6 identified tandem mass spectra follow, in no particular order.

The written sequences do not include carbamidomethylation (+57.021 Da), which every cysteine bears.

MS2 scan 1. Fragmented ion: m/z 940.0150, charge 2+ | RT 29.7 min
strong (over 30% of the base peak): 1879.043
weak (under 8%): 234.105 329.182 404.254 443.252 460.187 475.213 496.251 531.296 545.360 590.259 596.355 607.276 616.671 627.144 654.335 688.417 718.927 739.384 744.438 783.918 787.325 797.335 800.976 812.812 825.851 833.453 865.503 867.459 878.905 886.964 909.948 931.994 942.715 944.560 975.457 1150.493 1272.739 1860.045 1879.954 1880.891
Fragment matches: y3 +EKK = 404.25; y6 +PKD = 744.44; y11 = 1272.74; y14²⁺ +LNT = 800.98; b5 = 607.28; b7 +II = 833.45; b5-NH3 = 590.26; precursor = 1879.04
Peptide matches:
  YDLNTIISSKPKDEKK	90%
Molecular formula: C83H139N21O28
Explained intensity: 67%
Backbone bonds with an ion: 5 of 15

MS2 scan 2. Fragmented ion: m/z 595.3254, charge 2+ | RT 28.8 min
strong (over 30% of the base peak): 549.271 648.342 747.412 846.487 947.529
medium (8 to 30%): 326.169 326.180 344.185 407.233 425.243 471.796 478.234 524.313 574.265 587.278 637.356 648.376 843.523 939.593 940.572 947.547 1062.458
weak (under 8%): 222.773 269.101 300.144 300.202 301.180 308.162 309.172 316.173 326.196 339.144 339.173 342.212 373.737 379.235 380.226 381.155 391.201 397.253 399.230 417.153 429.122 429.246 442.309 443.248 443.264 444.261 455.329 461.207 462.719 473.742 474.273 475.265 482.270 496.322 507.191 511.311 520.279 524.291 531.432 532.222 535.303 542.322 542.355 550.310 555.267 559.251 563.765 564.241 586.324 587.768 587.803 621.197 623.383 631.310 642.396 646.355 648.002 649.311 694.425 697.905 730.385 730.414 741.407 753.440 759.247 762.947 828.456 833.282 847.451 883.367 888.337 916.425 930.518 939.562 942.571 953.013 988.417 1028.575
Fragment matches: y3 +ESR = 391.20; y4 +S = 478.23; y5 +A = 549.27; y6 +V = 648.34; y7 +V = 747.41; y8 +V = 846.49; y9 +T = 947.53; y9²⁺ = 474.27; b3 +EIT = 344.19; b4 +V = 443.25; b5 +V = 542.32; y4-NH3 = 461.21; y6-NH3 = 631.31; y7-NH3 = 730.39; y8-H2O = 828.46; y9-NH3 = 930.52; b3-H2O = 326.17; b4-H2O = 425.24; b5-H2O = 524.31; b6-H2O = 623.38; b7-H2O = 694.43; precursor-H2O²⁺ = 586.32
Peptide matches:
  EITVVVASESR	99%
Molecular formula: C50H88N14O19
Explained intensity: 55%
Backbone bonds with an ion: 7 of 10

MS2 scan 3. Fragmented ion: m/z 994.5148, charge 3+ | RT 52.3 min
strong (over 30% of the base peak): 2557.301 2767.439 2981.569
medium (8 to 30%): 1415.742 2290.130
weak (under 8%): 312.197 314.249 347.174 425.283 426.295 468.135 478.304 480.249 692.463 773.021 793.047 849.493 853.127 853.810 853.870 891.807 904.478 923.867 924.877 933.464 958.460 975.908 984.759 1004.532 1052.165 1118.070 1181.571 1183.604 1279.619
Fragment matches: y3 +DGR = 347.17; y10 = 1004.53; y14 = 1415.74; y22 = 2290.13; y25 +PVA = 2557.30; y27 +PI = 2767.44; b3 +TIP = 312.20; b4 +I = 425.28; precursor = 2981.57
Peptide matches:
  TIPIPVAGPESIEFDPKGEGPYAAVVDGR	90%
Molecular formula: C135H209N33O43
Explained intensity: 84%
Backbone bonds with an ion: 7 of 28

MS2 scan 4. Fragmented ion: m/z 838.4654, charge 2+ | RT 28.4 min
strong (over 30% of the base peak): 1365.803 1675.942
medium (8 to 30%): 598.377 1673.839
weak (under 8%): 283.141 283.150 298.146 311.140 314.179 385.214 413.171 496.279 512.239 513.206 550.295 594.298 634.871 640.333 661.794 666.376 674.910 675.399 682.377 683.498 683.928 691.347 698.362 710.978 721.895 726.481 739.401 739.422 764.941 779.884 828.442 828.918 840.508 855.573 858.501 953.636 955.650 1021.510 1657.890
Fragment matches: y5 = 598.38; y6 +K = 726.48; y8 +VK = 953.64; y11²⁺ +AED = 634.87; y12 +P = 1365.80; y13²⁺ +Y = 764.94; b2 +FY = 311.14; a2 = 283.14; precursor = 1675.94; int. PAED = 413.17; int. PAEDV = 512.24; int. PAEDVK = 640.33
Peptide matches:
  FYPAEDVKKPLVNR	90%
Molecular formula: C78H122N20O21
Explained intensity: 74%
Backbone bonds with an ion: 6 of 13

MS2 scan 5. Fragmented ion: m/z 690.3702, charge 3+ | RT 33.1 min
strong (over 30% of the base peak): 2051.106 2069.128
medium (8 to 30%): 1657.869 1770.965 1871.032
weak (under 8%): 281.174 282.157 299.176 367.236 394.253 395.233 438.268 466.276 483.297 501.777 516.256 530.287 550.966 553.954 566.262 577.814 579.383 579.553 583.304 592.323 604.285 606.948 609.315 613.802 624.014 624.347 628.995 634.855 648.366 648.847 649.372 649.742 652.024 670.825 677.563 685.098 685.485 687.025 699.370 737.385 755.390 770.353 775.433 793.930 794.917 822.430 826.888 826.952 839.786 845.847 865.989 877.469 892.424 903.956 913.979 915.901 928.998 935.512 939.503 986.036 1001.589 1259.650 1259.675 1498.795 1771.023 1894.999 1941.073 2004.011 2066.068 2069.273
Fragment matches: y10 = 1259.65; y12²⁺ +VD = 737.39; y13²⁺ +L = 793.93; y14 +A = 1657.87; y15 +I = 1770.97; y16²⁺ +V = 935.51; y16³⁺ = 624.01; y17 +A = 1941.07; b3 +QAV = 299.18; b5 +IA = 483.30; b17 = 1895.00; y15-NH3²⁺ = 877.47; b4-H2O = 394.25; b4-NH3 = 395.23; b5-NH3 = 466.28; b17-NH3²⁺ = 939.50; precursor = 2069.13; y16³⁺ 13C = 624.35
Peptide matches:
  QAVIALVDKEREGEQIDR	90%
Molecular formula: C87H149N27O31
Explained intensity: 44%
Backbone bonds with an ion: 8 of 17

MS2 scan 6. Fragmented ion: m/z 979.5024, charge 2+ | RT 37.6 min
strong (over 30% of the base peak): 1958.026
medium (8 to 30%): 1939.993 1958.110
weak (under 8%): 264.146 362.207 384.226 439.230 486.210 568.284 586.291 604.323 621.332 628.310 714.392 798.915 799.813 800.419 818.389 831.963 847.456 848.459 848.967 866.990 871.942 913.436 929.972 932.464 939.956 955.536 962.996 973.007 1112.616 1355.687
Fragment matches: y3 +EYK = 439.23; y4 +F = 586.29; y5 +K = 714.39; y8 +AAV = 955.54; y15²⁺ = 798.92; y16²⁺ +V = 848.46; y17²⁺ +Y = 929.97; b3 +VYV = 362.21; b6 +GQG = 604.32; y4-H2O = 568.28; b14-NH3 = 1355.69; precursor = 1958.03; y16²⁺ 13C = 848.97
Peptide matches:
  VYVGQGQDGVAAVKFEYK	90%
Molecular formula: C90H136N22O27
Explained intensity: 72%
Backbone bonds with an ion: 8 of 17

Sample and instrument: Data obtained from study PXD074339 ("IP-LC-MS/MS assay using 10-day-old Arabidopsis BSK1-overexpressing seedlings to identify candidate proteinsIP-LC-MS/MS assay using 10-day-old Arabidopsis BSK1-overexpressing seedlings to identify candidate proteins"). The sample was prepared from Arabidopsis thaliana. Digestion was done with trypsin. Mass spectrometer: timsTOF Pro. Fragmentation method: CID.